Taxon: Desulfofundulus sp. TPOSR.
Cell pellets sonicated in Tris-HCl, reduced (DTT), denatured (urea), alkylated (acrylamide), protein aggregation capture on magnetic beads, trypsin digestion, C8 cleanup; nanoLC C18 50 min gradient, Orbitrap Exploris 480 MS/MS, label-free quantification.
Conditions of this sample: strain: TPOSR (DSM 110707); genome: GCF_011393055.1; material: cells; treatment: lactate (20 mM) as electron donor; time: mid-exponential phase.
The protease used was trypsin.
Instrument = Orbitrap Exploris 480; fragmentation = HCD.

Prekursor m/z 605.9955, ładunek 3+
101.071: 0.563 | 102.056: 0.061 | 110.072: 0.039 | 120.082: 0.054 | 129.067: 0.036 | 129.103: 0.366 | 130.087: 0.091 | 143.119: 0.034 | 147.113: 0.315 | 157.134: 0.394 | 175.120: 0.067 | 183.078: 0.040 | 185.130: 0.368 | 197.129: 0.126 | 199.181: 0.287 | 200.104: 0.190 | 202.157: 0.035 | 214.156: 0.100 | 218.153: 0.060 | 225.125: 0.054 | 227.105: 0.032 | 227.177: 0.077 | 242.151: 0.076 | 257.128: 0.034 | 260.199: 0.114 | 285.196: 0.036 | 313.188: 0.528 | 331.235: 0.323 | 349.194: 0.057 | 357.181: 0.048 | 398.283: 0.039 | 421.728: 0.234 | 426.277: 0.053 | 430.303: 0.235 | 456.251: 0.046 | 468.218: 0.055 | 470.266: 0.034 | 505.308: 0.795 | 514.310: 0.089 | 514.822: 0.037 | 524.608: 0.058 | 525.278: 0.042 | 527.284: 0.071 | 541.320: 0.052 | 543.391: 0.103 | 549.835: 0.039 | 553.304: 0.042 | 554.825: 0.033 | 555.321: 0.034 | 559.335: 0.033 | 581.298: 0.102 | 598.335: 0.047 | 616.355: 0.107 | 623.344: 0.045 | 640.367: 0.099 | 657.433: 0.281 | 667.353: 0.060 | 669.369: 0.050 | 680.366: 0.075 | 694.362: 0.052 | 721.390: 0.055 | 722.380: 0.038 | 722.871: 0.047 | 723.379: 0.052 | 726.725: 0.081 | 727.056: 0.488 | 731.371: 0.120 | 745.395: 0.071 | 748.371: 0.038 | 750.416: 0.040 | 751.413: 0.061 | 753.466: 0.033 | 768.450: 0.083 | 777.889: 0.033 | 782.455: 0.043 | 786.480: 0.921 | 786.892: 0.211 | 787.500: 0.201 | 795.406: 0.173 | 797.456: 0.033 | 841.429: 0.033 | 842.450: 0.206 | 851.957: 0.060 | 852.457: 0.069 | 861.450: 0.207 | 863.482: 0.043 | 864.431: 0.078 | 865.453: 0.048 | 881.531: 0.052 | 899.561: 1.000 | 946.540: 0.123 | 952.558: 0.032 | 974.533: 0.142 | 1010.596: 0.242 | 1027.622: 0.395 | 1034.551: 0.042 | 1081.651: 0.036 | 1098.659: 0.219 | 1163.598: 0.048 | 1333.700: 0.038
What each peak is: no ion series assigned
Ranked matches: no peptide assigned
Measured neutral mass: 1814.965 Da